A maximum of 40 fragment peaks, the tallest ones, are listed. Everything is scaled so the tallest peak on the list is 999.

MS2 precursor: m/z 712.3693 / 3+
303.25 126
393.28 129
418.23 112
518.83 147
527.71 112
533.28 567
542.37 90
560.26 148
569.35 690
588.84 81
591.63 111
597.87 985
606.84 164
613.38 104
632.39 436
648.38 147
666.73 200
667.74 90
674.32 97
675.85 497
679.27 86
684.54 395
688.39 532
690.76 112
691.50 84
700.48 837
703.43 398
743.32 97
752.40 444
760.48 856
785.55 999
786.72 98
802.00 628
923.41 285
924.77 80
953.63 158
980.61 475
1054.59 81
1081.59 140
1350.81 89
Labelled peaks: {"303.25": "y2 +QR", "418.23": "y3 +D", "533.28": "y4 +D", "632.39": "y5 +V", "703.43": "y6 +A", "760.48": "y7 +G", "923.41": "y8 +Y", "980.61": "y9 +G", "1081.59": "y10 +T", "1350.81": "y13 +PAT", "675.85": "y13^2+", "542.37": "b3 +(+229.16)-QLA", "613.38": "b4 +A", "684.54": "b5 +A", "785.55": "b6 +T", "393.28": "b6^2+", "953.63": "b8 +PA", "1054.59": "b9 +T", "527.71": "b9^2+", "606.84": "b11^2+ +TG", "688.39": "b12^2+ +Y", "752.40": "b14^2+ +GA", "802.00": "b15^2+ +V", "518.83": "b9-H2O^2+", "569.35": "b10-H2O^2+", "597.87": "b11-H2O^2+", "743.32": "y7-NH3 or b14-H2O^2+", "786.72": "b6 13C"}
Best candidate: (+229.16)-QLAAATPATTGYGAVDDQR
ID confidence: almost certain
Mods: a TMT 6/10/11-plex tag on the N-terminus
Elemental formula: C88[13C]4H148N25[15N]O32
Precursor error: +0.1 ppm
Backbone bonds with an ion: 14 of 18
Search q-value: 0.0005
Protein: WD-40 repeat protein (PAPYR_7682, A0ABQ8UCF2)
Position in protein: 16-34
Taxon: Paratrimastix pyriformis
Precursor neutral mass: 2134.086 Da
Termini: one end was not made by the enzyme
Residues the ladder does not order: Q1-A3, P7-A8, Q18-R19

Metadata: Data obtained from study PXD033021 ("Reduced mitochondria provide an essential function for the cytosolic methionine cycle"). The sample under study is from Paratrimastix pyriformis. Conditions of this sample: material: cells; tmt channels: differential centrifugation subcellular fractions (LOPIT). Protein digestion was performed with trypsin. MS instrument: Orbitrap Fusion | fragmentation: CID. Expect fragment mass errors of up to 0.5 m/z.